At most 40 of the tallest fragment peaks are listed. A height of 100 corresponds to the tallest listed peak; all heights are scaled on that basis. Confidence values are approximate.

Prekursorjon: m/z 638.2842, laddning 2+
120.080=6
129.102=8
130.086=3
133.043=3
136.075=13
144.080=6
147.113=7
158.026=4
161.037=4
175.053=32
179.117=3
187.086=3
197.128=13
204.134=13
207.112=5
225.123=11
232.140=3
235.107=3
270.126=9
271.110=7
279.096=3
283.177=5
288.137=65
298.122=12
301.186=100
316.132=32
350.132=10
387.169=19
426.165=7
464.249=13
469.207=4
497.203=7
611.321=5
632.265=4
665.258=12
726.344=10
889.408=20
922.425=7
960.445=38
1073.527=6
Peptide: (ac)-C(cam)LAYDFYPGK
Estimated confidence: 99%
Competing matches: none
Molecular formula: C60H82N12O17S; Theoretical neutral mass: 1274.5642 Da; Explained intensity: 85%; Bonds covered: 9 of 9; Source protein: Zinc-alpha-2-glycoprotein (AZGP1, P25311); Organism: Homo sapiens; Precursor neutral mass: 1274.554 Da
Explained peaks: 120.080 [imm F]; 129.102 [y1-H2O]; 130.086 [y1-NH3]; 133.043 [imm C(cam)]; 136.075 [imm Y]; 147.113 [y1]; 175.053 [a1]; 204.134 [y2]; 207.112 [internal AY-CO]; 235.107 [internal AY]; 279.096 [internal YD]; 283.177 [y3-H2O]; 288.137 [a2]; 298.122 [b2-H2O]; 301.186 [y3]; 316.132 [b2]; 350.132 [internal AYD]; 387.169 [b3]; 426.165 [internal YDF]; 464.249 [y4]; 497.203 [internal AYDF]; 611.321 [y5]; 665.258 [b5]; 726.344 [y6]; 889.408 [y7]; 960.445 [y8]; 1073.527 [y9]

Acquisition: organism=Homo sapiens. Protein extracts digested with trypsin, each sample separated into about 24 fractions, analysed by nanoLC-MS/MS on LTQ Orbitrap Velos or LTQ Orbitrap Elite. Peptides were produced with trypsin as the protease. These are HCD spectra.